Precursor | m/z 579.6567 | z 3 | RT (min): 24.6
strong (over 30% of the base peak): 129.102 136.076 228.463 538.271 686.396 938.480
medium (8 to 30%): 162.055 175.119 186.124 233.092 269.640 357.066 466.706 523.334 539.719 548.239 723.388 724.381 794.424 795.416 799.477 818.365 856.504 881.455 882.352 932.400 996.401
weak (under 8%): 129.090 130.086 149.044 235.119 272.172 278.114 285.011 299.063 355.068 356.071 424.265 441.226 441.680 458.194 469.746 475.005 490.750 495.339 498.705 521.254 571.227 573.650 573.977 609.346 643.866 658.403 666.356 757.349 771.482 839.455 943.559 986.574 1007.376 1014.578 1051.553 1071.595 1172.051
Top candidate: RPAVVYIGSAGKPHER
Confidence: 99%
Mods: none
Calculated monoisotopic mass: 1735.9482 Da
Bonds covered: 11 of 15
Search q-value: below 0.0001
Protein: Probable ATP-dependent RNA helicase DDX23 (DDX23, Q9BUQ8)
Organism: Homo sapiens
Fragment ions: y1 (175.12); y3 (441.23); y4 (538.27); y4²⁺ (269.64); y5 (666.36); y6 (723.39); y7 (794.42); y8 (881.46); y9 (938.48); y9²⁺ (469.75); y10 (1051.55); b4 (424.27); b5 (523.33); b6 (686.40); b7 (799.48); b8 (856.50); b10 (1014.58); b11 (1071.60); y4-NH3 (521.25); a5 (495.34); a6 (658.40); a7 (771.48); a10 (986.57); prec-H2O³⁺ (573.65); prec-NH3³⁺ (573.98); GK internal (186.12); PH internal (235.12); imm. Y (136.08)

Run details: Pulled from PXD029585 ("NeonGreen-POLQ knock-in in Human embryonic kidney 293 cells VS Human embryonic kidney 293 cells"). Origin (species): Homo sapiens. Sample conditions: strain: HEK-293T; material: nuclear extract; extract: mNeonGreen-Trap immunoprecipitation. Digestion: trypsin. These are HCD spectra acquired on Orbitrap Exploris 480.